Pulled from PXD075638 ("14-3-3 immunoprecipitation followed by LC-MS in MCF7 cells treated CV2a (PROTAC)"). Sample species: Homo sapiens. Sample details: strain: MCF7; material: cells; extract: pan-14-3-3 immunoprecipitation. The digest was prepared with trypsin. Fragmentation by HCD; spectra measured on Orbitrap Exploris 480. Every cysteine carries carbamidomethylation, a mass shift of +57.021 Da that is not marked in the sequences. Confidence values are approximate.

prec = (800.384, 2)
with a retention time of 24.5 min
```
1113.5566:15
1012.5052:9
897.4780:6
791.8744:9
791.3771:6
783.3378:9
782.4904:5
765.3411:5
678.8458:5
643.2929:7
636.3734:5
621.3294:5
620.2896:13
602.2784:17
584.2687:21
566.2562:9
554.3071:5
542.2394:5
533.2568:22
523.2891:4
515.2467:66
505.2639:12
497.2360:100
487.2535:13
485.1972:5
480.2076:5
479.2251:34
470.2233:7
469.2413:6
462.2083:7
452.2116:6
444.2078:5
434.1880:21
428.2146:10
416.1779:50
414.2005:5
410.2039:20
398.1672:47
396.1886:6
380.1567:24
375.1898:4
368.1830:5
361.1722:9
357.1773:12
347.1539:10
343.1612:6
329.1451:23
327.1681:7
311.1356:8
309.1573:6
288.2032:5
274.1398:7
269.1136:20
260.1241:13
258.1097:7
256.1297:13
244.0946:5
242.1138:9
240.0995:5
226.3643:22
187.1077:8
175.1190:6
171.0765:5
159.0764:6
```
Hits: {"DQDKTDTLEHELR": 0.90}
Molecular formula: C65H106N20O27 | Intensity explained: 9% | Bonds covered: 8 of 12 | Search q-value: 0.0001 | From protein: Tax1-binding protein 1 (TAX1BP1, Q86VP1) | Protein positions: 420-432 | Organism: Homo sapiens | Measured neutral mass: 1598.753 Da | Residues the ladder does not order: D1-Q2, T7-E9, H10-E11
Peak identities: y1 175.12 | y2 288.20 | y4 554.31 | y7 897.48 | y8 1012.51 | y9 1113.56 | y10^2 621.33 | y11^2 678.85 | b2 244.09 | parent-18^2 791.38 | parent-17^2 791.87